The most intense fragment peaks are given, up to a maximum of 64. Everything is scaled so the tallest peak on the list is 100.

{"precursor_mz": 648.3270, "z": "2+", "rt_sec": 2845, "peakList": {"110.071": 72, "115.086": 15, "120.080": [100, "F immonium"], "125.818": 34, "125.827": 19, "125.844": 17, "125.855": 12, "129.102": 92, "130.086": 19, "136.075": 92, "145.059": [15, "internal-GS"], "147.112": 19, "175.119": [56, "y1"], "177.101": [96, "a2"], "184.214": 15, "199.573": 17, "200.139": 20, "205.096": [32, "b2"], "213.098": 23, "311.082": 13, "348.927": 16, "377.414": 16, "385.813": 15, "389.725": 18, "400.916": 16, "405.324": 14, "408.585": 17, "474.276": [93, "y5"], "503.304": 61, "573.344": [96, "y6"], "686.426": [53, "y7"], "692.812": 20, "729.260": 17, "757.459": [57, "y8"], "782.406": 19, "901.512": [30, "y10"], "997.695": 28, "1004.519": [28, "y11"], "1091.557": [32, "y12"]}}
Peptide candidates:
- GFSCGSAIVGGGKR, probability 99%
PTMs: none; Calculated monoisotopic mass: 1294.6452 Da; Precursor mass error: -4.4 ppm; Matched intensity: 48%; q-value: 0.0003; Source protein: Keratin, type II cytoskeletal 4 (KRT4, P19013); Protein positions: 14-27

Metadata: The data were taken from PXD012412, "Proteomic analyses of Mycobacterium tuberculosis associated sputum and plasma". The study's record names Mycobacterium tuberculosis and Homo sapiens. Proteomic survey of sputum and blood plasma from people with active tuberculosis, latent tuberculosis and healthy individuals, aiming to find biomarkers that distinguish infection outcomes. Sample details: extract: FASP tryptic digest. Digest: trypsin. The instrument in this experiment was Q Exactive; ions were fragmented by HCD.